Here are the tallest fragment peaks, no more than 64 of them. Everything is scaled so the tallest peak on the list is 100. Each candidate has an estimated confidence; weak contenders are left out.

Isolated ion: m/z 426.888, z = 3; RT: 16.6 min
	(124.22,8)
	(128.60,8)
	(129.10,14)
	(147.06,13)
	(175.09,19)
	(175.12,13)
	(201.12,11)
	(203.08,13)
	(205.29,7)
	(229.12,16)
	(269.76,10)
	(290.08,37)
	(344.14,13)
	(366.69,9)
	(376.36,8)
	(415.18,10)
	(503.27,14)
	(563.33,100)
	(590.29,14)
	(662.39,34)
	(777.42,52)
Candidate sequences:
#1 VCADLDVPYKR | very high
Mods: none | Calculated monoisotopic mass: 1277.6438 Da | Bond coverage: 7 of 10 | Taxon: Eubacterium maltosivorans | Precursor neutral mass: 1277.642 Da | Order not fixed by the main ion series: D4-L5, P8-K10
Fragment assignments:
175.12,y1
563.33,y4
662.39,y5
777.42,y6
503.27,y8^2+
590.29,y10^2+
203.08,b2
175.09,a2
201.12,internal DL-CO
229.12,internal DL
290.08,internal CAD

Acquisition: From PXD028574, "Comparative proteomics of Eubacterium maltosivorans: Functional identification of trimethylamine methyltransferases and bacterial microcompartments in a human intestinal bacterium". Species sampled: Eubacterium maltosivorans. Cell pellets were sonicated, reduced (DTT), denatured (urea), alkylated (acrylamide), cleaned up by PAC on speedbeads, trypsin-digested overnight; peptides analysed by nanoLC-MS/MS on an Orbitrap Exploris 480. The sample: material: cells; medium: basal medium with 2.5 g/L peptone and 2.5 g/L yeast extract; time: late exponential phase. The peptides result from digestion with trypsin. MS2 spectra: HCD, acquired on Orbitrap Exploris 480.